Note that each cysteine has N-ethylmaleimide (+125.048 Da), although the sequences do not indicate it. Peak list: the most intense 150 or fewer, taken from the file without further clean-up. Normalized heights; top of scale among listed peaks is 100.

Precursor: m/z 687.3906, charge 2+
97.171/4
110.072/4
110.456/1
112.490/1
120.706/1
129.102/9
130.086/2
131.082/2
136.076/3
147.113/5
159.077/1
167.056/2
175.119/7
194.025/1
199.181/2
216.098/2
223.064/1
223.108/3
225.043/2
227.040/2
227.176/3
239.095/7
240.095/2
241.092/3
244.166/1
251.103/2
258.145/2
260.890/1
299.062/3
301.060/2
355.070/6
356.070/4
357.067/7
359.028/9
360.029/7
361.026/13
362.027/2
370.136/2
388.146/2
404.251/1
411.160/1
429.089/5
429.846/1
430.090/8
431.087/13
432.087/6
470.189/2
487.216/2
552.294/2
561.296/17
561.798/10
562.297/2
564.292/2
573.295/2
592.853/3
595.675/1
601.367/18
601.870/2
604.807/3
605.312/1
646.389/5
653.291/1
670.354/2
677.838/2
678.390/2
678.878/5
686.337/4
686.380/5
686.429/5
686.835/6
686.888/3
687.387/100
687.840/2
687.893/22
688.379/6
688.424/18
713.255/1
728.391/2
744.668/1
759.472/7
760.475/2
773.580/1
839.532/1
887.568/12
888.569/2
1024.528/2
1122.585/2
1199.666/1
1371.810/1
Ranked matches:
1. GDTNVKIETLKR - secure, 99%
Mods: none
Precursor mass error: -0.6 ppm
Explained intensity: 43%
Bonds covered: 6 of 11
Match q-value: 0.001
From protein: Coatomer subunit beta (betaCOP, P45437)
Taxon: Drosophila melanogaster
Order not fixed by the main ion series: G1-D2, T3-N4, E8-K11
Fragment matches:
y1: 175.119
b4-H2O: 370.136
b4: 388.146
b5-NH3: 470.189
b5: 487.216
y10-NH3 2+: 592.853
y10 2+: 601.367
y10 2+ 13C: 601.870
y5: 646.389
precursor-H2O 2+: 678.390
precursor-NH3 2+: 678.878
precursor 2+: 687.387
precursor 2+ 13C: 687.893
b7: 728.391
y6: 759.472
y6 13C: 760.475
y7: 887.568
y7 13C: 888.569
b11: 1199.666

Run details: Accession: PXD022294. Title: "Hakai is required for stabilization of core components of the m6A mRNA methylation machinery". Taxonomy: Drosophila melanogaster. Digested with trypsin. Spectra were acquired by HCD fragmentation; the instrument was Q Exactive Plus.